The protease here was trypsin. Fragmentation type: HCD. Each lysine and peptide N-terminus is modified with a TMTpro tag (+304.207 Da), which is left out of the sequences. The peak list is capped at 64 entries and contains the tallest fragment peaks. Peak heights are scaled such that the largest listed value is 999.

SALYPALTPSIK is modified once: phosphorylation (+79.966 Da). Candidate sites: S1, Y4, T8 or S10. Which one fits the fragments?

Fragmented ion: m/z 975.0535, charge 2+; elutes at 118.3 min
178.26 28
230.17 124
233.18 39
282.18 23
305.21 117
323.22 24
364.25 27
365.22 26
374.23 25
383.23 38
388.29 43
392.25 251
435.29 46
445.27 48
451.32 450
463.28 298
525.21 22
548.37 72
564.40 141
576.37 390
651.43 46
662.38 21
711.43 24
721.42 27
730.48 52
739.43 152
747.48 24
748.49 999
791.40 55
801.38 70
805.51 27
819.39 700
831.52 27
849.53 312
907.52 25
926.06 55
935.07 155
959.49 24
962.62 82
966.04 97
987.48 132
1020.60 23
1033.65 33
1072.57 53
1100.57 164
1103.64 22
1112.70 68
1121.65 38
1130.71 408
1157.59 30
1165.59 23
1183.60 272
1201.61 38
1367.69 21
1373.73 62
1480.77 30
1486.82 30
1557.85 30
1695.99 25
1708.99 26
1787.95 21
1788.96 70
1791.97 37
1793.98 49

So it is Y4: SALY(+79.97)PALTPSIK. With the modification on Y4 there is a fit to b1+ at 392.25, b2+ at 463.28 and b3+ at 576.37; with it on S1 there is not. The fragment evidence, b4+ at 819.39, y5+ at 849.53 and y8+ at 1130.71, agrees with Y4 but not with T8. The site that agrees with y4+ at 748.49, b4+ at 819.39 and y8+ at 1130.71 is Y4 and not S10.

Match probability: 0.99
Fragment matches:
282.18: PAL internal
305.21: whole tag
364.25: a1+
383.23: PALT internal
392.25: b1+
435.29: a2+
445.27: b2-H2O+
451.32: y1+
463.28: b2+
525.21: ALY(+79.97)P internal
548.37: a3+
564.40: y2+
576.37: b3+
651.43: y3+
730.48: y4-H2O+
748.49: y4+
791.40: a4+
801.38: b4-H2O+
819.39: b4+
831.52: y5-H2O+
849.53: y5+
926.06: p-H3PO4++
959.49: a6+
962.62: y6+
966.04: p-H2O++
987.48: b6+
1033.65: y7+
1072.57: a7+
1100.57: b7+
1112.70: y8-H2O+
1130.71: y8+
1183.60: b8-H2O+
1201.61: b8+
1367.69: b10-H2O+
1373.73: y9+
1480.77: b11-H2O+
1486.82: y10+
1557.85: y11+